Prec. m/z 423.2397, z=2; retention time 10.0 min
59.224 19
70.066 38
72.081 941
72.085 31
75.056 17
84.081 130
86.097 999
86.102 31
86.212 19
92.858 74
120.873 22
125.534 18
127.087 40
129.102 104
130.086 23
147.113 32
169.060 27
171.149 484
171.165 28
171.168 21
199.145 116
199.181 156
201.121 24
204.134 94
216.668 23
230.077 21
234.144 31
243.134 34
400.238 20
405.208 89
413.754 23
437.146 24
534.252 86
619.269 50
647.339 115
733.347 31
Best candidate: VVIEGNSK
Assignment confidence: very strong, 98%
Chemical formula: C36H64N10O13; Precursor error: -0.7 ppm; Intensity explained: 79%; Backbone bonds with an ion: 5 of 7; From protein: Outer membrane protein assembly factor BamA (bamA, A0A9W6GVF5); Protein positions: 115-122; Stretches of unproven order: G5-N6
Peak labels:
59.224 19 ?
70.066 38 ?
72.081 941 imm. V
72.085 31 ?
75.056 17 ?
84.081 130 imm. K-NH3
86.097 999 imm. L/I
86.102 31 ?
86.212 19 ?
92.858 74 ?
120.873 22 ?
125.534 18 ?
127.087 40 ?
129.102 104 y1-H2O
130.086 23 y1-NH3
147.113 32 y1
169.060 27 ?
171.149 484 a2
171.165 28 ?
171.168 21 ?
199.145 116 b2
199.181 156 ?
201.121 24 ?
204.134 94 ?
216.668 23 ?
230.077 21 ?
234.144 31 y2
243.134 34 IE internal
400.238 20 ?
405.208 89 y4
413.754 23 ?
437.146 24 ?
534.252 86 y5
619.269 50 ?
647.339 115 y6
733.347 31 ?

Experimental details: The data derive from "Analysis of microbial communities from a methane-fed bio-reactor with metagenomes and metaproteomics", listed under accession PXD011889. Sample details: organism: bioreactor microbial community (Methylocystis, Pseudoxanthomonas, Meiothermus); treatment: methane with selenate as electron acceptor. Digested with trypsin. MS instrument: Q Exactive Plus | fragmentation: HCD.